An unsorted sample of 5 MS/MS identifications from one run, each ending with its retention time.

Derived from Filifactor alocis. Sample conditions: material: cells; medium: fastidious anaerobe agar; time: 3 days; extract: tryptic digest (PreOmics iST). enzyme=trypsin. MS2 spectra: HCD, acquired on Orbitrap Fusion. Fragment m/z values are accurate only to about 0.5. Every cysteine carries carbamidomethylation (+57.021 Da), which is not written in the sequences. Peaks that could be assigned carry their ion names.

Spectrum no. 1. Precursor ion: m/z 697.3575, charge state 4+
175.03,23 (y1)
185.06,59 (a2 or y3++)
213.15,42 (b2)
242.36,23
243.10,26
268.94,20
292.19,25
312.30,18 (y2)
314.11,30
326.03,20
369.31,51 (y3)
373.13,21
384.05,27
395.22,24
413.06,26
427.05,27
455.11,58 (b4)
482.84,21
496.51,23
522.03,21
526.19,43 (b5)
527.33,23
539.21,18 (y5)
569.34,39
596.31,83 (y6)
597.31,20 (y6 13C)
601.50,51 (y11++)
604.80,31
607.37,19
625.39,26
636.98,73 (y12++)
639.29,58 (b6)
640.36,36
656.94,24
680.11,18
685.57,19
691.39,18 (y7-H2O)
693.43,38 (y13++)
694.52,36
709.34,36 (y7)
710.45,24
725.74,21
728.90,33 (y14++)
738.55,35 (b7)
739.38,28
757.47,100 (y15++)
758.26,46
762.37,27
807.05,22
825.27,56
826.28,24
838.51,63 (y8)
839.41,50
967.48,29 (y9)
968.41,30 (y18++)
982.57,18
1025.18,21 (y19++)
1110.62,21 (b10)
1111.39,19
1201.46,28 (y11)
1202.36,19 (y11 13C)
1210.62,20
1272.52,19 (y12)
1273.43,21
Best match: LVLEALVNEEYGAIASM(ox)EEIGAVGHR (very high, 99%)
Recorded at 95.3 min

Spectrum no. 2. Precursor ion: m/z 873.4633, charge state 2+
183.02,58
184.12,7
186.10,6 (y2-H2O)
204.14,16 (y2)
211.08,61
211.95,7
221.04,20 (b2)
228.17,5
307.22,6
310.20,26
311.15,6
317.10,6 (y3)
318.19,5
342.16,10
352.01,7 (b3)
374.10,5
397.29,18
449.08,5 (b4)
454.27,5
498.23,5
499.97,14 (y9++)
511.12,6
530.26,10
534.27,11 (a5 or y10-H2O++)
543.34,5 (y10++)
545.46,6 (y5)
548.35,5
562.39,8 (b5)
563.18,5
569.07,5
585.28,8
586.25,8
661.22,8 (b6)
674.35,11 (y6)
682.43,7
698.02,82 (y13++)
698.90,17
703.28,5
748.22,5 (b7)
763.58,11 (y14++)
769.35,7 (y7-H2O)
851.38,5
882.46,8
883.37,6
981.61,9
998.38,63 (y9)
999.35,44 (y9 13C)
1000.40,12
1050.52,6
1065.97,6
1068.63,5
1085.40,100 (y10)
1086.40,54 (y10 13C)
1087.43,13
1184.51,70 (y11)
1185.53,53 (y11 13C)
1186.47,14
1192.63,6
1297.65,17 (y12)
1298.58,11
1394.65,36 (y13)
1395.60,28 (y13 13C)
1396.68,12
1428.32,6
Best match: YGMPIVSPNLEDLLGK (very high, 99%)
Recorded at 98.4 min

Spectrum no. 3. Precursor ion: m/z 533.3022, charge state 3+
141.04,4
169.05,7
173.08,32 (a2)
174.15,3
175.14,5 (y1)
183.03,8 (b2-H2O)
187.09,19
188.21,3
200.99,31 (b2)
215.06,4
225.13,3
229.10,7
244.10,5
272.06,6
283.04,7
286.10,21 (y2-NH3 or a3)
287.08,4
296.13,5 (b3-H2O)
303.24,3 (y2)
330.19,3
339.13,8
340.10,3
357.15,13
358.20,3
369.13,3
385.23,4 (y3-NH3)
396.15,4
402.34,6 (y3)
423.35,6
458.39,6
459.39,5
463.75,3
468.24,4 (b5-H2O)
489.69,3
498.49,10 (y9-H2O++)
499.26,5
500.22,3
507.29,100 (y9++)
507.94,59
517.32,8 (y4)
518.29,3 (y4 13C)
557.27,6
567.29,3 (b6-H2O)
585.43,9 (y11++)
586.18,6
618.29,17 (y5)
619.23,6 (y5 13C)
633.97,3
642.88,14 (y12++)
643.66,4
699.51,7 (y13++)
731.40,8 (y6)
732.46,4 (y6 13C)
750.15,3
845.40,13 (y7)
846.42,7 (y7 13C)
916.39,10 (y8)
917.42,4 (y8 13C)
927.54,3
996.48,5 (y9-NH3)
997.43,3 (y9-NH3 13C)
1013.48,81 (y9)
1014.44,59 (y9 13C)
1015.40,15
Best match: VTIDGVPANLTDVKR (very high, 99%)
Recorded at 60.6 min

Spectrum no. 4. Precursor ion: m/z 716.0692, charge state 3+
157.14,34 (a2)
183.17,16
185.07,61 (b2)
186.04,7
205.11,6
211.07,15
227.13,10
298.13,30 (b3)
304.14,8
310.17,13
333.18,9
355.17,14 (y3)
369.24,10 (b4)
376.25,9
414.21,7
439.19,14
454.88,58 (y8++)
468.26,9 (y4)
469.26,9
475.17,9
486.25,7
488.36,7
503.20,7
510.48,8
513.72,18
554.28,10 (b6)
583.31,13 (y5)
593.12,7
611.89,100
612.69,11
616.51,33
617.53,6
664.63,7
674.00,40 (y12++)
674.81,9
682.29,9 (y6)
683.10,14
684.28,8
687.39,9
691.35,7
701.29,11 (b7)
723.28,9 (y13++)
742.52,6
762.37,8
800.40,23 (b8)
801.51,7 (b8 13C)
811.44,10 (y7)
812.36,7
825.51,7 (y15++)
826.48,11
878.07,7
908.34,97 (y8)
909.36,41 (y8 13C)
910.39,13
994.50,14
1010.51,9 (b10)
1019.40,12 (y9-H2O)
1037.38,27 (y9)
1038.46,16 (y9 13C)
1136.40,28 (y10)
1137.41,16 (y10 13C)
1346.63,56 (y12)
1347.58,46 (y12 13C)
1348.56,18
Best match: AIIAQGFVPIVEPEVDIHAK (very high, 99%)
Recorded at 84.4 min

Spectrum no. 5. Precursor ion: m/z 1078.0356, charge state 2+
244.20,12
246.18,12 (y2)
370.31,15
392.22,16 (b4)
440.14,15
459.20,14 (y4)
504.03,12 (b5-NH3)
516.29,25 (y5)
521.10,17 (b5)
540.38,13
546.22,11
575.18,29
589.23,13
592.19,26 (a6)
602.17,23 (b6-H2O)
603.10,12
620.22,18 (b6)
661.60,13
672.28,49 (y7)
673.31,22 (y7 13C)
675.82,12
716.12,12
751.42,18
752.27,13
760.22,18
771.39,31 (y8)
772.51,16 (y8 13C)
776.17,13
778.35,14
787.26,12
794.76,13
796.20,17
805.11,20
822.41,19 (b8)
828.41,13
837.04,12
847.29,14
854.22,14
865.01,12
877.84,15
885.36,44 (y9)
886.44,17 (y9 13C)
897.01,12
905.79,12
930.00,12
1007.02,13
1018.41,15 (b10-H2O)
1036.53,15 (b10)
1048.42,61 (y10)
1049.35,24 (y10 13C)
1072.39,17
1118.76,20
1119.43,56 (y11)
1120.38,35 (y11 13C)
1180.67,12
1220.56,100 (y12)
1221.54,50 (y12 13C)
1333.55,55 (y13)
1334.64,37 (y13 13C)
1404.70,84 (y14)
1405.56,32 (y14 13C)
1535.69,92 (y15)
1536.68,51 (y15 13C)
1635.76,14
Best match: YGGNEVMALTAYNVGVGNVAR (very high, 99%)
Recorded at 82.6 min